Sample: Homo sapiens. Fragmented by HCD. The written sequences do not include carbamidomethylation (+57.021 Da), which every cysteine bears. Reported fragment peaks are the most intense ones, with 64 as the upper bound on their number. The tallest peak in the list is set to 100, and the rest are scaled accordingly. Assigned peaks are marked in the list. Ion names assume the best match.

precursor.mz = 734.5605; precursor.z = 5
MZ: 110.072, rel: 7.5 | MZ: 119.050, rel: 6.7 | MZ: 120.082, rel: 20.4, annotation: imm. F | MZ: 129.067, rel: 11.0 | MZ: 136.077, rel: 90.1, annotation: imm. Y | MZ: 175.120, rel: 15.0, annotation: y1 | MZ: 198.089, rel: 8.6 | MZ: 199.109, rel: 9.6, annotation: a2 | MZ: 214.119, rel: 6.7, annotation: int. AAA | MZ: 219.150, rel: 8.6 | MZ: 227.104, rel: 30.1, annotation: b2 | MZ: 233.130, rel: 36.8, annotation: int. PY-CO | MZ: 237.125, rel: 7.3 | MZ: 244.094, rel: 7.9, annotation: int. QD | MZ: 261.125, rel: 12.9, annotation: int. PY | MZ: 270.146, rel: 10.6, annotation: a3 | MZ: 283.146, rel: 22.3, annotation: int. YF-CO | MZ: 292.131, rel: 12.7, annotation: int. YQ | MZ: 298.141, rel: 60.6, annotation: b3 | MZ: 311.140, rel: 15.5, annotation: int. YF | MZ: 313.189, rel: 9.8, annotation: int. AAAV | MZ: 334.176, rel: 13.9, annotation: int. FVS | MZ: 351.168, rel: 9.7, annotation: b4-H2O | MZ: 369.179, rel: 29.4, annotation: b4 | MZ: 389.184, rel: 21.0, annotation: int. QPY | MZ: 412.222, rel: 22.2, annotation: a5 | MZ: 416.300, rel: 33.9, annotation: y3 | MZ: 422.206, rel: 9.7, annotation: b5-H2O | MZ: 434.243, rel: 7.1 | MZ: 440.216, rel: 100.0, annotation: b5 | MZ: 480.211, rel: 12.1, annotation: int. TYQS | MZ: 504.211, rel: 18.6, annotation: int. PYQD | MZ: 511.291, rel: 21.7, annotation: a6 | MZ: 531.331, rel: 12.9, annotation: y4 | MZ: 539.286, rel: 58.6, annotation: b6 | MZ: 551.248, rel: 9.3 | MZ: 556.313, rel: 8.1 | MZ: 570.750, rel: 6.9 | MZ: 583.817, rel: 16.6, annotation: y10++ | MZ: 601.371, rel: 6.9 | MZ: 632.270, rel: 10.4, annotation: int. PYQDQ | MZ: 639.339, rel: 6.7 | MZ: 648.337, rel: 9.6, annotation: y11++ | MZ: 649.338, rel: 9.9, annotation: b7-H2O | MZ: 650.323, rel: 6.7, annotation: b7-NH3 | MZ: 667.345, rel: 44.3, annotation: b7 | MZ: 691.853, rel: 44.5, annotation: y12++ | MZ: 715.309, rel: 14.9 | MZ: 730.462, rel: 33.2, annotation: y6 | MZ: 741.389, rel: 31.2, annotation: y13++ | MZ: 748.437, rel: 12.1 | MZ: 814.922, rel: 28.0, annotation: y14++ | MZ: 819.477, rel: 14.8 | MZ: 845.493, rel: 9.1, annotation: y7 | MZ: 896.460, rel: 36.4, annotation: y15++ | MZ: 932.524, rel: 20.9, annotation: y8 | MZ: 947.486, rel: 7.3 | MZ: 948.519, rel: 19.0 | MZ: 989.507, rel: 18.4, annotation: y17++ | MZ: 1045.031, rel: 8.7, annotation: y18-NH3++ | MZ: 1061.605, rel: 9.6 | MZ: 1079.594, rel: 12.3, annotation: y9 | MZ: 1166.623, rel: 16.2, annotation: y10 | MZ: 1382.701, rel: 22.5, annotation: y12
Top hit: PEAAAVQPYQDQTYQSVYFVSESFSDAKDKLR isolated at M+1 [90%]
PTMs: none | Calculated mass: 3666.7478 Da | Intensity explained: 86% | Backbone bonds with an ion: 20 of 31 | Protein match: Tyrosine 3-monooxygenase (TH, P07101) | Residues: 445-476 | Protein's organism: Homo sapiens
Likely co-fragmented peptide: LYATHACGEHLEAFALLER, charge 3, m/z 734.37; its peaks: y5 601.37, y6 748.44, y7 819.48, y8 948.52, y9 1061.61